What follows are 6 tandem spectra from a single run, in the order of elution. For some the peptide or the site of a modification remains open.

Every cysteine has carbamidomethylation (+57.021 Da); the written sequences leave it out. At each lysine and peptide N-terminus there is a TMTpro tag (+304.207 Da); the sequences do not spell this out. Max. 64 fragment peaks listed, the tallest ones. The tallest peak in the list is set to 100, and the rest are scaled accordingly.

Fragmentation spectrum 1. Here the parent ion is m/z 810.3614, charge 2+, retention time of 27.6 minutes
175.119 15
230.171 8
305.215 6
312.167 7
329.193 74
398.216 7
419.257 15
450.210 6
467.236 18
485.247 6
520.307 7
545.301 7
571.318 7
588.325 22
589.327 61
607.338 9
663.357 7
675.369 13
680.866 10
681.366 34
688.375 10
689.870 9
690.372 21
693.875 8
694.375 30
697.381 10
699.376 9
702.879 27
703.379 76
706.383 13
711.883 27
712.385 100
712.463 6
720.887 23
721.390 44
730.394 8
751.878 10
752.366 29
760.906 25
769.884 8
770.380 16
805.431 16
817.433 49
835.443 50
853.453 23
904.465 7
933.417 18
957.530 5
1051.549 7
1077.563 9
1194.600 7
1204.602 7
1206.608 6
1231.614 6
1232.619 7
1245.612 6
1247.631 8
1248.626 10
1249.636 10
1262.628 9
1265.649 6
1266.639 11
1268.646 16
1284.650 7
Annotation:
175.119: y1+
305.215: whole tag
312.167: y3-NH3+
329.193: y3+
398.216: y4-H3PO4+
419.257: b1+
485.247: y5-H3PO4+
520.307: b2+
589.327: b3-H3PO4+
681.366: y7-H3PO4+
835.443: y9-H3PO4+
933.417: y9+
First choice: NTS(ph)PGPVSS(ph)PGR
Chance of being right: 95%
Modifications: phosphorylation on S3 and phosphorylation on S9
Organism: Homo sapiens

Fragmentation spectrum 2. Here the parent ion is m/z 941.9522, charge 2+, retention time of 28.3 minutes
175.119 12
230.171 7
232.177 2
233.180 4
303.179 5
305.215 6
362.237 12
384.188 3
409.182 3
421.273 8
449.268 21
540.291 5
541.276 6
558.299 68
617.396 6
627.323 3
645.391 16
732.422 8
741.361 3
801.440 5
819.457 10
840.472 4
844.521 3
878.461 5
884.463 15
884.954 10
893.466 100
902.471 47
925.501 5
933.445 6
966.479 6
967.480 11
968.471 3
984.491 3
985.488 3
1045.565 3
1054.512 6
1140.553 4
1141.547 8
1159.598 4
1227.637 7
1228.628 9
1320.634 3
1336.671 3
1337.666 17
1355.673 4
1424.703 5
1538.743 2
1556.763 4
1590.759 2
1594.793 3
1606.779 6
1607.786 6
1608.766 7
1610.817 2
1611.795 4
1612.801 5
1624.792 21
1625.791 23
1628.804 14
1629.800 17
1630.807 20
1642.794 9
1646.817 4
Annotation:
175.119: y1+
303.179: y2+
305.215: whole tag
362.237: b1+
384.188: internal PGTQ
421.273: a2+
449.268: b2+
540.291: y5-H2O+
541.276: y5-NH3+
558.299: y5+
617.396: a4+
627.323: y6-H3PO4+
645.391: b4+
732.422: b5+
741.361: y7-H3PO4+
801.440: b6-H2O+
819.457: b6+
933.445: prec-NH3++
966.479: y9-H3PO4+
1227.637: b10-H3PO4+
1336.671: y13-H3PO4+
1610.817: b14-H3PO4+
First choice: GSPVSSPQNS(ph)PGTQR
Chance of being right: 98%
Modifications: phosphorylation on S10
Organism: Homo sapiens

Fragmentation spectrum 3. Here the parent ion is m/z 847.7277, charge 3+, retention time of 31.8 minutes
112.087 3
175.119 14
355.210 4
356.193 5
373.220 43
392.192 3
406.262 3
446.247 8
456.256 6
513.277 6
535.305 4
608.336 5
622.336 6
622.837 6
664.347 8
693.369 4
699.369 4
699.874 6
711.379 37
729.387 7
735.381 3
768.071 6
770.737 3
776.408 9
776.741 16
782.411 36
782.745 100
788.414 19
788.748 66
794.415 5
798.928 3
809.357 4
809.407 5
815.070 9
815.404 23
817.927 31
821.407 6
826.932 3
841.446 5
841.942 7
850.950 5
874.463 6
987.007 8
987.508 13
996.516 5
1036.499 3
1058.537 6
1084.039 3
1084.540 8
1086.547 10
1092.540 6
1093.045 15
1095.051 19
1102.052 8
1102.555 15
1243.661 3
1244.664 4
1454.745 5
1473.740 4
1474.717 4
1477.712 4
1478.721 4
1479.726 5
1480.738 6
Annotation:
112.087: R-NH3 immonium
175.119: y1+
355.210: y3-H2O+
356.193: y3-NH3+
373.220: y3+
406.262: b1+
446.247: b5++
456.256: y4-H3PO4+
513.277: y5-H3PO4+
535.305: b2+
622.336: b9++
622.837: b9++ isotope
664.347: b3+
699.369: b11++
699.874: b11++ isotope
711.379: y7-H3PO4+
735.381: b4+
776.408: b13++
809.357: y7+
815.070: prec-H3PO4+++
815.404: prec-H3PO4+++ isotope
817.927: b14-H3PO4++
874.463: b5-NH3+
1058.537: b7-NH3+
1243.661: b9+
1244.664: b9+ isotope
First choice: TEEARPSPAPGPGT(ph)PTGT(ph)PTR
Chance of being right: 98%
Modifications: phosphorylation on T14 and phosphorylation on T18
Organism: Homo sapiens

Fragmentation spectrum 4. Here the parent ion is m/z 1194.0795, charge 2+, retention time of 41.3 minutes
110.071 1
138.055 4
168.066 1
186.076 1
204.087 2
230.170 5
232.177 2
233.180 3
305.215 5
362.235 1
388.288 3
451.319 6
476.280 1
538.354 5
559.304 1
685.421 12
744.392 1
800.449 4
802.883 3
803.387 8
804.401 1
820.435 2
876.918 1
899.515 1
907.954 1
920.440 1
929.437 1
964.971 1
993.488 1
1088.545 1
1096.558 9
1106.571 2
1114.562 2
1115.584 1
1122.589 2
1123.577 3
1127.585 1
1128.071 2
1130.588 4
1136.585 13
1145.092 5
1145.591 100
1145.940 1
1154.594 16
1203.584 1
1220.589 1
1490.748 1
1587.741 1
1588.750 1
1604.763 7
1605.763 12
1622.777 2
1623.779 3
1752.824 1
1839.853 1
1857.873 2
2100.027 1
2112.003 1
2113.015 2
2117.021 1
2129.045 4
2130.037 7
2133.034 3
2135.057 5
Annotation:
305.215: whole tag
362.235: b1+
451.319: y1+
476.280: b2+
538.354: y2+
685.421: y3+
800.449: y4+
802.883: b14-H3PO4++
803.387: b7-H2O+
899.515: y5+
1088.545: b9-H2O+
1145.092: prec-H3PO4++
1203.584: b10-NH3+
1220.589: b10+
1604.763: b14-H3PO4+
1605.763: b14-H3PO4+ isotope
First choice: GNGSGGSRENS(ph)TVDFSK
Chance of being right: 50%
Other candidates: GNGSGGSRENST(ph)VDFSK [25%]; GNGS(ph)GGSRENSTVDFSK [10%]; GNGSGGS(ph)RENSTVDFSK [10%]
Organism: Homo sapiens

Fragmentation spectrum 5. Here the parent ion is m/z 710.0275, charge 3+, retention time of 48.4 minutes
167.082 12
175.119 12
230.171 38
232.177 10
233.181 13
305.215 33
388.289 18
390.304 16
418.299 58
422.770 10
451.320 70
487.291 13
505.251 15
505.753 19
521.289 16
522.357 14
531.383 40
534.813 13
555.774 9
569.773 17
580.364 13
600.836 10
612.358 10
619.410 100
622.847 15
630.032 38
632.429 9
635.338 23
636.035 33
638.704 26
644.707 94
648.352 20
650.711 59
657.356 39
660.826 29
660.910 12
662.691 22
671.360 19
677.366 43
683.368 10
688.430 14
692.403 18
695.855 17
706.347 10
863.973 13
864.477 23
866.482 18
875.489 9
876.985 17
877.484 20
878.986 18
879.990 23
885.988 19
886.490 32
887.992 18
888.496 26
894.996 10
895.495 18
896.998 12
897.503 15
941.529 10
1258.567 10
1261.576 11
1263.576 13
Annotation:
305.215: whole tag
390.304: a1+
418.299: b1+
422.770: y5-H3PO4++
451.320: y1+
487.291: y6-H3PO4++
522.357: y2+
531.383: b2+
619.410: y3+
622.847: b8-H3PO4++
632.429: b3+
677.366: prec-H3PO4+++
688.430: y4-H3PO4+
706.347: b9-H3PO4++
First choice: LITS(ph)EEERS(ph)PAK
Chance of being right: 98%
Modifications: phosphorylation on S4 and phosphorylation on S9
Organism: Homo sapiens

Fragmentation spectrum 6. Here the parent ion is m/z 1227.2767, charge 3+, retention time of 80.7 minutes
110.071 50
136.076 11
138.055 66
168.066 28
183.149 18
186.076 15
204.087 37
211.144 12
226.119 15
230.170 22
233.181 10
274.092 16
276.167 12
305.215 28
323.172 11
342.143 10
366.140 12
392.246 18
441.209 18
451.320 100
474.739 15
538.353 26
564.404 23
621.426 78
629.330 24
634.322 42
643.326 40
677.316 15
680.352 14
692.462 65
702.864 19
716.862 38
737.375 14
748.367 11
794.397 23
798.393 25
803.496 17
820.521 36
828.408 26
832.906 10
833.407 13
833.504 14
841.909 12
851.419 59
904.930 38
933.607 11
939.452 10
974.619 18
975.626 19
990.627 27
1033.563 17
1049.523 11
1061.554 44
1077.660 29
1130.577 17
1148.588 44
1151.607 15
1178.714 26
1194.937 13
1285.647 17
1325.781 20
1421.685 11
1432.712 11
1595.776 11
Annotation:
110.071: H immonium
136.076: Y immonium
183.149: internal PL-CO
211.144: internal PL
305.215: whole tag
392.246: b1+
451.320: y1+
564.404: y2+
621.426: y3+
634.322: b12-H2O++
643.326: b12++
680.352: b5+
692.462: y4+
716.862: b13++
737.375: b6+
794.397: b7+
798.393: b14++
803.496: y5-NH3+
820.521: y5+
832.906: b15-H2O++
833.407: b8-H2O+
841.909: b15++
851.419: b8+
904.930: b17-H3PO4++
933.607: y6+
990.627: y7+
1033.563: a10+
1061.554: b10+
1077.660: y8+
1130.577: b11-H2O+
1148.588: b11+
1178.714: y9+
1285.647: b12+
1325.781: y10+
1432.712: b13+
1595.776: b14+
First choice: SSGGSGGGPLSHFYSGS(ph)PTSYFTSGLQAGLK
Chance of being right: 85%
Other candidates: SSGGSGGGPLSHFYS(ph)GSPTSYFTSGLQAGLK [5%]
Modifications: phosphorylation on S17
Organism: Homo sapiens

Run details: organism=Homo sapiens. The sample: strain: HEC-50B; material: cells; time: 12 days culture; extract: phosphopeptides (Fe-NTA enrichment); mixed conditions: wild type and MAPK14 knockout, 2D monolayer and 3D spheroid; fraction: 3. The protease used was trypsin. Tandem mass spectra were obtained on Orbitrap Exploris 480 by means of HCD fragmentation.